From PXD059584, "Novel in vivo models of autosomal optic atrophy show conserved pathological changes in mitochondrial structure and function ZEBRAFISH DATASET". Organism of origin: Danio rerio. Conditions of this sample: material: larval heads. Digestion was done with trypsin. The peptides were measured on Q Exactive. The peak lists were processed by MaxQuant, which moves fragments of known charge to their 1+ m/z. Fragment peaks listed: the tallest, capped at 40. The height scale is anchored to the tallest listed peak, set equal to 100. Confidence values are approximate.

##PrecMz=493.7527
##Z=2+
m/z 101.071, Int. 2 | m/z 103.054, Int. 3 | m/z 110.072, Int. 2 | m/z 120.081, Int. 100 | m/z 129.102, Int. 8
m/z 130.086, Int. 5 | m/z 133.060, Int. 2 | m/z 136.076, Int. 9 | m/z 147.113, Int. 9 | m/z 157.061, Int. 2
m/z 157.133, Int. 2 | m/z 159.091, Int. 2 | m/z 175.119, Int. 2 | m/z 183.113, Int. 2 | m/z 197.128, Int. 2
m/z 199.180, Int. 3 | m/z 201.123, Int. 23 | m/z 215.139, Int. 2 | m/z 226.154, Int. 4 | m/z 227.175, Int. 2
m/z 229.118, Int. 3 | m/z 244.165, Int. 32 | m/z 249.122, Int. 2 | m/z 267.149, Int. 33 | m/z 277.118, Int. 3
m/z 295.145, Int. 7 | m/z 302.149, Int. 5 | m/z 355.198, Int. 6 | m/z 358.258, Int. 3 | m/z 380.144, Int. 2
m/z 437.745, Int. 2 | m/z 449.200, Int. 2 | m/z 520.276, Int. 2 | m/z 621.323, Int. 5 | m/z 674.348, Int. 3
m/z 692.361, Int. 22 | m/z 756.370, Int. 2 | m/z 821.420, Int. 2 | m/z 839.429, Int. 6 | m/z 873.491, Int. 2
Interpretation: FFATFEPK 0.99
Modifications: none
Share of listed intensity explained: 76%
Bond coverage: 6 of 7
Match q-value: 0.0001
Organism: Danio rerio
Observed mass: 985.491 Da
Explained peaks:
120.081 immonium F
267.149 a2
244.165 y2
692.361 y6
147.113 y1
129.102 y1-H2O
295.145 b2
839.429 y7
355.198 y3-H2O
621.323 y5
130.086 y1-NH3
226.154 y2-H2O
277.118 FE internal
674.348 y6-H2O
520.276 y4
449.200 ATFE internal
249.122 TF internal
821.420 y7-H2O